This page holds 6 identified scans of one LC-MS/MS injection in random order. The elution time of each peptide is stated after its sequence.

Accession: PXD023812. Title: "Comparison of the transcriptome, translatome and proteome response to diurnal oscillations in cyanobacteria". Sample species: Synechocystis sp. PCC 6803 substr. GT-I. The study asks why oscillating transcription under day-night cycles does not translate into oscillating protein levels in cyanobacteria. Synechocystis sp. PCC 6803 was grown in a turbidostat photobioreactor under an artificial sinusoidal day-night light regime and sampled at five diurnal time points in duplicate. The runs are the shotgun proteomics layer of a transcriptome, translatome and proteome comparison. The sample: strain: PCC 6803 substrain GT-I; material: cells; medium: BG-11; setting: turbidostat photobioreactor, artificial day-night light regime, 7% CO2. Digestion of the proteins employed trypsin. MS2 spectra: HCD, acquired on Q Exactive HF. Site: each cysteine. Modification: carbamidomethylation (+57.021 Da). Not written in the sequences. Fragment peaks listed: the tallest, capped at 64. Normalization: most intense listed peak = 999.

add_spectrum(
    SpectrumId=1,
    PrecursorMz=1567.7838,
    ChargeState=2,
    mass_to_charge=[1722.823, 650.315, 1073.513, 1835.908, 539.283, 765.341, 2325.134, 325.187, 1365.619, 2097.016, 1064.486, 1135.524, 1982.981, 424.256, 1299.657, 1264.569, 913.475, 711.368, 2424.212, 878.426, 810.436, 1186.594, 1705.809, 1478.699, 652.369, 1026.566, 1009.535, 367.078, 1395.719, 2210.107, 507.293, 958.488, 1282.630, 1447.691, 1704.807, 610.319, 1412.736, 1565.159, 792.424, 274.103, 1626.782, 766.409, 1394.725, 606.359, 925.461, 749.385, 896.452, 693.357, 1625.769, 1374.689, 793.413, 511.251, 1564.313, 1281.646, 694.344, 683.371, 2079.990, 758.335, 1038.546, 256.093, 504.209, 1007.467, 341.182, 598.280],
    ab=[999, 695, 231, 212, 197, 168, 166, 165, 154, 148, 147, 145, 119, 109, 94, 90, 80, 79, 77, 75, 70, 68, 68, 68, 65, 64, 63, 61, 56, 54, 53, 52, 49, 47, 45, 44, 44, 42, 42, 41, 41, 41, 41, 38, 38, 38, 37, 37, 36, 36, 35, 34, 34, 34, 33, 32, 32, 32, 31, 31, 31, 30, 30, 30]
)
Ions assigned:
256.093 b(3)-18
274.103 b(3)
325.187 internal LPN
424.256 internal PNLV
504.209 internal PNYE
539.283 internal PNLVD
598.280 b(6)
650.315 y(5)
652.369 internal PNLVDL
683.371 a(7)
693.357 b(7)-18
694.344 b(7)-17
711.368 b(7)
765.341 y(6)
792.424 b(8)-18
793.413 b(8)-17
810.436 b(8)
878.426 y(7)
925.461 b(9)
1007.467 y(8)
1038.546 b(10)
1064.486 y(9)
1135.524 y(10)
1264.569 y(11)
1281.646 b(12)-18
1282.630 b(12)-17
1299.657 b(12)
1365.619 y(12)
1374.689 y(24)(2+)
1394.725 b(13)-18
1395.719 b(13)-17
1412.736 b(13)
1478.699 y(13)
1625.769 y(14)
1626.782 y(14) M+1
1704.807 y(15)-18
1705.809 y(15)-17
1722.823 y(15)
1835.908 y(16)
1982.981 y(17)
2079.990 y(18)-17
2097.016 y(18)
2210.107 y(19)
2325.134 y(20)
2424.212 y(21)
Potential peptides:
1) ADSLPNLVDLNFLPFLTEAGEIDPNYEK | 0.99
RT: 81.9 min

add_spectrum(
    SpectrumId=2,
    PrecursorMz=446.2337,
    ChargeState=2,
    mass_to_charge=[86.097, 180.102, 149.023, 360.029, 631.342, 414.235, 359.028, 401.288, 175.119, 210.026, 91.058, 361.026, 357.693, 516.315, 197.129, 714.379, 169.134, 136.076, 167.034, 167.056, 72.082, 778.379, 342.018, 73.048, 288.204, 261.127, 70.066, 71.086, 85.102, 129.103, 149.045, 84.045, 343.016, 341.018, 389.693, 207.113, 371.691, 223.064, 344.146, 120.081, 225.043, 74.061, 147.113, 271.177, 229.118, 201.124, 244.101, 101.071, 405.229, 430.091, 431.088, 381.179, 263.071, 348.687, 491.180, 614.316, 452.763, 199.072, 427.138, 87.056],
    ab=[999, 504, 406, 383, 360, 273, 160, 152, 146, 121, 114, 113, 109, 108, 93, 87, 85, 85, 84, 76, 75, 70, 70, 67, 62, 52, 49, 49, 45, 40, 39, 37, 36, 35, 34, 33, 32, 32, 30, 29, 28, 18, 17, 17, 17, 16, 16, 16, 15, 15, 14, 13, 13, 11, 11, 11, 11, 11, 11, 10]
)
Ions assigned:
86.097 imm(L/I)
175.119 y(1)
197.129 b(2)-64
261.127 b(2)
271.177 y(2)-17
288.204 y(2)
344.146 internal DDI
357.693 y(6)-64(2+)
381.179 y(6)-17(2+)
389.693 y(6)(2+)
401.288 y(3)
414.235 prec-64(2+)
491.180 b(4)
516.315 y(4)
614.316 y(5)-17
631.342 y(5)
714.379 y(6)-64
778.379 y(6)
Potential peptides:
1) LM[Oxidation]DDIIR | 0.99
RT: 31.4 min

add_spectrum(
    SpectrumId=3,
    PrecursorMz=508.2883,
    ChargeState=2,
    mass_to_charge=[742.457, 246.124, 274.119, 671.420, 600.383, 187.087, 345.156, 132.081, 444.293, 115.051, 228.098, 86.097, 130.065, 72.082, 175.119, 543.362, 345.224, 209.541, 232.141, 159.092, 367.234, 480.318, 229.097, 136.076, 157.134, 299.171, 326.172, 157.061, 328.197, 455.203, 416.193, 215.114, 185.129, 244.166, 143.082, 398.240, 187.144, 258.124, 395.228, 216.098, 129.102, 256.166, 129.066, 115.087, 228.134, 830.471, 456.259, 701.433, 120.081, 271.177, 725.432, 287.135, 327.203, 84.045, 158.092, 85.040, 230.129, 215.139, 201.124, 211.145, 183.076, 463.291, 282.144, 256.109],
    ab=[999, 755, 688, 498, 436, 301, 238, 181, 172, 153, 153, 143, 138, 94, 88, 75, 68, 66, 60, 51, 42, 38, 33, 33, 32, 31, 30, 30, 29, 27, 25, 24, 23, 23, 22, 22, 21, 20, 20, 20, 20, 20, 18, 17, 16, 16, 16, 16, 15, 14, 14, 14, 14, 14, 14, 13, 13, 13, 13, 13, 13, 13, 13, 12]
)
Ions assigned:
72.082 imm(V)
86.097 imm(L/I)
115.087 internal AA-28
129.066 internal AG
143.082 internal AA
158.092 y(1)-17
159.092 imm(W)
175.119 y(1)
215.114 y(2)-17
228.134 internal AGV
230.129 internal WA-28
232.141 y(2)
246.124 a(2)
256.109 b(2)-18
256.166 internal GVV
258.124 internal WA
274.119 b(2)
299.171 internal AAGV
327.203 internal AGVV
328.197 y(3)-17
345.156 b(3)
345.224 y(3)
416.193 b(4)
444.293 y(4)
455.203 b(5)-18
456.259 y(9)-17(2+)
543.362 y(5)
600.383 y(6)
671.420 y(7)
725.432 y(8)-17
742.457 y(8)
Potential peptides:
1) SWAAGVVLGR | 0.99
RT: 42.6 min

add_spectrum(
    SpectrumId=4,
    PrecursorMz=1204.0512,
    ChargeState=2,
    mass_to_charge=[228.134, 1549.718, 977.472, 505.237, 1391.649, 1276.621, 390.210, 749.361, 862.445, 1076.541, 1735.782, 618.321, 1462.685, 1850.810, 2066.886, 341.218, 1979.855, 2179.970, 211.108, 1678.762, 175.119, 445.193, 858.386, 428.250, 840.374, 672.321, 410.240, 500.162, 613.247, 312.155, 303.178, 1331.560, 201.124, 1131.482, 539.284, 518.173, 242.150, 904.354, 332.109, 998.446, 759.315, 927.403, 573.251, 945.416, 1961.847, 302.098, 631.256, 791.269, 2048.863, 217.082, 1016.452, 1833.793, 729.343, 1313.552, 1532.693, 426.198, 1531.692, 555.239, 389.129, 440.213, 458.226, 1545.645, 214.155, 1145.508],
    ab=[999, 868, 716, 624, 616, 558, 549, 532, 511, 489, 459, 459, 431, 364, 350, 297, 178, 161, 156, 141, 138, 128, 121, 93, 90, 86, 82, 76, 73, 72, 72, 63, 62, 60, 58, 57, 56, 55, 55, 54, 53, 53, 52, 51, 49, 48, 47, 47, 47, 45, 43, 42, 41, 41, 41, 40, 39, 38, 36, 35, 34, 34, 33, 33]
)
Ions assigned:
175.119 y(1)
201.124 internal LS
211.108 b(2)-17
214.155 internal QL-28
217.082 internal SE
228.134 b(2)
242.150 internal QL
302.098 internal EDG
303.178 y(2)
332.109 internal SED
341.218 b(3)
389.129 internal SEDG
390.210 y(3)
410.240 b(4)-18
428.250 b(4)
445.193 internal LSED
458.226 internal QLSE
505.237 y(4)
539.284 b(5)-18
618.321 y(5)
672.321 b(6)
729.343 b(7)
749.361 y(6)
840.374 b(8)-18
858.386 b(8)
862.445 y(7)
927.403 b(9)-18
945.416 b(9)
977.472 y(8)
998.446 b(10)-18
1016.452 b(10)
1076.541 y(9)
1131.482 b(11)
1145.508 y(21)-18(2+)
1276.621 y(11)
1313.552 b(13)-18
1331.560 b(13)
1391.649 y(12)
1462.685 y(13)
1532.693 y(14)-17
1545.645 b(15)
1549.718 y(14)
1678.762 y(15)
1735.782 y(16)
1833.793 y(17)-17
1850.810 y(17)
1961.847 y(18)-18
1979.855 y(18)
2048.863 y(19)-18
2066.886 y(19)
2179.970 y(20)
Potential peptides:
1) VQLSEDGESADAEVDLMIDSQR | 0.99
RT: 50.7 min

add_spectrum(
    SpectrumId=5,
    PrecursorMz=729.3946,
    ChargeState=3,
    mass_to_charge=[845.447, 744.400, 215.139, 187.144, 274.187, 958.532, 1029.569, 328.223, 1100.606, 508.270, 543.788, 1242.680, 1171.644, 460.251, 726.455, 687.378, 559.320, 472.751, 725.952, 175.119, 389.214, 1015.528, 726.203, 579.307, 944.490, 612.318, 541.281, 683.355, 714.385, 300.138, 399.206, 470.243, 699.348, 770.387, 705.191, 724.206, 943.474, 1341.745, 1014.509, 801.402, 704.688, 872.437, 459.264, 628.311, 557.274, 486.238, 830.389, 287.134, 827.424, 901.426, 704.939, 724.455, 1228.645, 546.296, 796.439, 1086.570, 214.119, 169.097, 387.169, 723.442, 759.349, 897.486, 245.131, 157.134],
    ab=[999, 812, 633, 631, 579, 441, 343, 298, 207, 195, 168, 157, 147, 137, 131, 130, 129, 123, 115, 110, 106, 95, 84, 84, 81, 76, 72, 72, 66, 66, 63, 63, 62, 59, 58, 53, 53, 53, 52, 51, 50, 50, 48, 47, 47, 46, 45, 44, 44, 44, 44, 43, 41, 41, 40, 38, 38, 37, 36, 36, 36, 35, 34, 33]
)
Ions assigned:
169.097 internal PA
175.119 y(1)
187.144 a(2)
214.119 internal AAA
215.139 b(2)
245.131 internal LM
274.187 y(2)
287.134 internal TGQ
300.138 internal PAM
328.223 b(3)
387.169 internal MSPA
389.214 y(3)
399.206 internal PAMV
459.264 b(4)
460.251 y(4)
470.243 internal PAMVA
541.281 internal PAMVAA
546.296 b(5)
559.320 y(5)
687.378 y(6)
714.385 b(7)
744.400 y(7)
845.447 y(8)
944.490 b(9)
958.532 y(9)
1015.528 b(10)
1029.569 y(10)
1086.570 b(11)
1100.606 y(11)
1171.644 y(12)
1228.645 b(13)
1242.680 y(13)
Potential peptides:
1) TLLMSPAMVAAAAITGQVADVR | 0.99
RT: 70.8 min

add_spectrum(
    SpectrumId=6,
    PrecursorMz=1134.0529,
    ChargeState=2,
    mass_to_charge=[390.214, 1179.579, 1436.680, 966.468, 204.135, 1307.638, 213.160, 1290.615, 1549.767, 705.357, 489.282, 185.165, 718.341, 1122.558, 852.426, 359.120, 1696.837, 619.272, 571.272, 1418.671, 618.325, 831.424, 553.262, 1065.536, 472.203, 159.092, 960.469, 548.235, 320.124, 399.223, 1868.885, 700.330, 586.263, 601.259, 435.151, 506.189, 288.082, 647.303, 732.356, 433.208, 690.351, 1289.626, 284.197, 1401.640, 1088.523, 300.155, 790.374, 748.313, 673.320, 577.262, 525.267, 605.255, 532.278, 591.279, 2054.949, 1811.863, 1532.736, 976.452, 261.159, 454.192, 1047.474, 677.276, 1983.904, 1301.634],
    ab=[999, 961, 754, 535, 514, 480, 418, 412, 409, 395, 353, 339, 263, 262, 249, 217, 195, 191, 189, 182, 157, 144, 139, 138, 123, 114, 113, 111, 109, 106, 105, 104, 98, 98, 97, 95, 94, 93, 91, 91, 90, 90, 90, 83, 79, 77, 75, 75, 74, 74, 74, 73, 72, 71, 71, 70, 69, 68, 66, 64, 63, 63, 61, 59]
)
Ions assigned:
159.092 imm(W)
185.165 a(2)
204.135 y(2)
213.160 b(2)
261.159 internal FL
284.197 b(3)
288.082 internal DGD
300.155 internal LAD
320.124 internal GDF
359.120 internal ADGD
390.214 y(3)
399.223 b(4)
433.208 internal GDFL
435.151 internal DGDF
489.282 y(4)
553.262 b(6)-18
571.272 b(6)
618.325 y(5)
690.351 a(7)
700.330 b(7)-18
705.357 y(6)
718.341 b(7)
831.424 b(8)
852.426 y(7)
960.469 b(9)
966.468 y(8)
1065.536 y(9)
1088.523 b(10)
1122.558 y(10)
1179.579 y(11)
1289.626 y(12)-18
1290.615 y(12)-17
1301.634 b(13)
1307.638 y(12)
1418.671 y(13)-18
1436.680 y(13)
1532.736 y(14)-17
1549.767 y(14)
1696.837 y(15)
1811.863 y(16)
1868.885 y(17)
1983.904 y(18)
2054.949 y(19)
Potential peptides:
1) VLADGDFLEQGGVNFSEVWGK | 0.99
RT: 63.2 min